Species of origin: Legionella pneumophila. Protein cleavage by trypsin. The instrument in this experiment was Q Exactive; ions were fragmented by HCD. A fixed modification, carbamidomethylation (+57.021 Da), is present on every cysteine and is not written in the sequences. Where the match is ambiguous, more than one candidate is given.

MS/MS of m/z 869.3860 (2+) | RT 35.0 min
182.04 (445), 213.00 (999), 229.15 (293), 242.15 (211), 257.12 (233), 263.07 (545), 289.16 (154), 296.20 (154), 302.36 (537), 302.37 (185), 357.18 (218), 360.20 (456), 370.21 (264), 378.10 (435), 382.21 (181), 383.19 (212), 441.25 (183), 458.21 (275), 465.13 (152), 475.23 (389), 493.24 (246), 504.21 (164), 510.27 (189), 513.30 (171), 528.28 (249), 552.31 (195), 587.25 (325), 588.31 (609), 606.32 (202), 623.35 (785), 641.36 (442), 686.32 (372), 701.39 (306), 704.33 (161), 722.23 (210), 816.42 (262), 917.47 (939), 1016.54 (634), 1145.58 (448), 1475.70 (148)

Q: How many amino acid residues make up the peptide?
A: Length: 15 residues.

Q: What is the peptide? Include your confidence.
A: DM[Oxidation]DSQEVTDILDANR
Probability: 99%

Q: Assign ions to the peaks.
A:
* 917.47 = y8
* 1016.54 = y9
* 588.31 = y5
* 263.07 = b2
* 360.20 = y3
* 1145.58 = y10
* 378.10 = b3
* 475.23 = y4
* 701.39 = y6
* 816.42 = y7
* 357.18 = internal QEV
* 722.23 = b6
* 289.16 = y2
* 465.13 = b4
* 1475.70 = y13